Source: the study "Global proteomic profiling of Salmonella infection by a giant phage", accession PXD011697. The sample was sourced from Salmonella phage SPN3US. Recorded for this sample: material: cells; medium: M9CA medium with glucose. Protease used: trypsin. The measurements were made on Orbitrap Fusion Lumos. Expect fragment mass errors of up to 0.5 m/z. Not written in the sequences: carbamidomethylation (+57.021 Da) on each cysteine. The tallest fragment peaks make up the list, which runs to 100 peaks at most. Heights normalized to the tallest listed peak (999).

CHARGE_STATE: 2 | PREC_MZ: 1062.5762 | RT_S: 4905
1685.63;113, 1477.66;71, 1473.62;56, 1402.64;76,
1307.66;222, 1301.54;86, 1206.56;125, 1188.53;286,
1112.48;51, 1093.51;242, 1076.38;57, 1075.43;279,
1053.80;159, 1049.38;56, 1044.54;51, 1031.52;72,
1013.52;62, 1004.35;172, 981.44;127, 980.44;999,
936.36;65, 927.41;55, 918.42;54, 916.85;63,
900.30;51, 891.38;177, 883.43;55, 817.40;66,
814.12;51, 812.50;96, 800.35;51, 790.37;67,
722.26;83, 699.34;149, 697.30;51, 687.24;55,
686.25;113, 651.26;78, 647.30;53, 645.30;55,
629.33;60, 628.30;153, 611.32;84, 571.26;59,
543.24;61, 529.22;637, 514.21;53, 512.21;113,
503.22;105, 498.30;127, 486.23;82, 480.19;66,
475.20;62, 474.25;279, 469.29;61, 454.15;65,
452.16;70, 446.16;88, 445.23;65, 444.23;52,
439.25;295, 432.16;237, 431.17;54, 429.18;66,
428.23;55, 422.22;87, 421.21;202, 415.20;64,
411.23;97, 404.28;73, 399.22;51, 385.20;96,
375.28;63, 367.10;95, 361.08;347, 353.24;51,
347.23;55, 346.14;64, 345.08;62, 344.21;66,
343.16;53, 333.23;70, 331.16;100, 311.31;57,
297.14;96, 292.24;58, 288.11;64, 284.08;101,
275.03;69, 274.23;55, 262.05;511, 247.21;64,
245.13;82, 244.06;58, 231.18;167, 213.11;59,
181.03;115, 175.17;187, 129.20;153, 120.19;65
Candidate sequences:
1. NM[Oxidation]VAAGSGITLLPALAVPQER: 0.99
Molecular formula: C92H158N26O29S; Matched intensity: 49%; Cleavages seen: 14 of 20; Neutral mass: 2123.138 Da; Order taken from the database: N1-M2, G6-S7, G8-I9, P18-E20
Annotation:
y1	175.17
b2-H2O	244.06
b2-NH3	245.13
b2	262.05
a3	333.23
b3-H2O	343.16
b3-NH3	344.21
b3	361.08
a4	404.28
b4 or y3	432.16
b5-NH3	486.23
b5	503.22
y4-NH3	512.21
y4	529.22
b6-NH3	543.24
y5-NH3	611.32
y5	628.30
b7	647.30
b8-H2O	686.25
y6	699.34
b9-NH3	800.35
y7	812.50
b9	817.40
y8	883.43
b10-H2O	900.30
b10	918.42
y9	980.44
y9 iso1	981.44
b11-H2O	1013.52
b11	1031.52
prec-H2O²⁺	1053.80
y10	1093.51
y11	1206.56
y12	1307.66